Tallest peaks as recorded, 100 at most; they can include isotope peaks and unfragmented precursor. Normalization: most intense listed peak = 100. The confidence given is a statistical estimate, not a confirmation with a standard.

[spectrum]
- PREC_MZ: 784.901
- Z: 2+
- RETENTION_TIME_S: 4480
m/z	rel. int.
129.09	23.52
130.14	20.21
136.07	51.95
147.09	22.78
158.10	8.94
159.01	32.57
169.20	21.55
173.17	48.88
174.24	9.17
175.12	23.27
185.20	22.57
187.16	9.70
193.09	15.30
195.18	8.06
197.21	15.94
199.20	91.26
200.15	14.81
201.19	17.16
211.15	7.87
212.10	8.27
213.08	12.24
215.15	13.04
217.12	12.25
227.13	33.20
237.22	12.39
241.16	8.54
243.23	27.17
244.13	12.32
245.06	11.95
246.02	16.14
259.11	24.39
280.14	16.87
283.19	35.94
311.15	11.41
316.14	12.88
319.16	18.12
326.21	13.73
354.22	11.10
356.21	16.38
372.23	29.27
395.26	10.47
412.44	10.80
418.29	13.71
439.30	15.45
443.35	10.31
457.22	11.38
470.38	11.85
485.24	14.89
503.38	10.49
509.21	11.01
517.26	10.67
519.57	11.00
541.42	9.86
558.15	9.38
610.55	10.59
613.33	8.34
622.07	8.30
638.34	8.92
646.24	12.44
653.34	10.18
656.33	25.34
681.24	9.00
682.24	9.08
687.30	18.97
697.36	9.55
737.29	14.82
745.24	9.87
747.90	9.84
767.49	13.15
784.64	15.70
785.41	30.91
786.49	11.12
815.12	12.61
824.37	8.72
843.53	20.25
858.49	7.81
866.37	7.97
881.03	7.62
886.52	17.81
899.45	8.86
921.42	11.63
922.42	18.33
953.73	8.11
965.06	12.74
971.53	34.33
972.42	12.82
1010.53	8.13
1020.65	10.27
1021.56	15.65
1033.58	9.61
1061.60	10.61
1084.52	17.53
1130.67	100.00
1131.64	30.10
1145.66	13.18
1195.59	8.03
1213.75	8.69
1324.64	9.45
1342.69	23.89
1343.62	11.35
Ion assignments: 129.09 [y1-H2O], 147.09 [y1], 159.01 [imm W], 199.20 [a2], 227.13 [b2], 319.16 [y3], 356.21 [b3], 418.29 [y4], 457.22 [a4], 485.24 [b4], 638.34 [y6-H2O], 656.33 [y6], 971.53 [y8], 972.42 [y8 isotope], 1084.52 [y9], 1195.59 [y10-H2O], 1324.64 [y11-H2O], 1342.69 [y11], 1343.62 [y11 isotope]
Match: LIEELWEHTVGDK
Match probability: 99%
Competing matches: nothing close
Mods: none
Elemental formula: C71H109N17O23
Monoisotopic mass: 1567.7882 Da
Explained intensity: 25%
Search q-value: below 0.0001
Observed mass: 1567.787 Da
Residues the ladder does not order: W6-E7, H8-T9, G11-D12

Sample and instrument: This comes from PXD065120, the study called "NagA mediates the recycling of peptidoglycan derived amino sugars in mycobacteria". The sample comes from Mycolicibacterium smegmatis. Sample details: material: whole cells; medium: Middlebrook 7H9; time: mid-exponential phase (OD600 0.8); genotype: wild type. Protease used: trypsin. Instrument used: Orbitrap Fusion. Fragment m/z values are accurate only to about 0.5.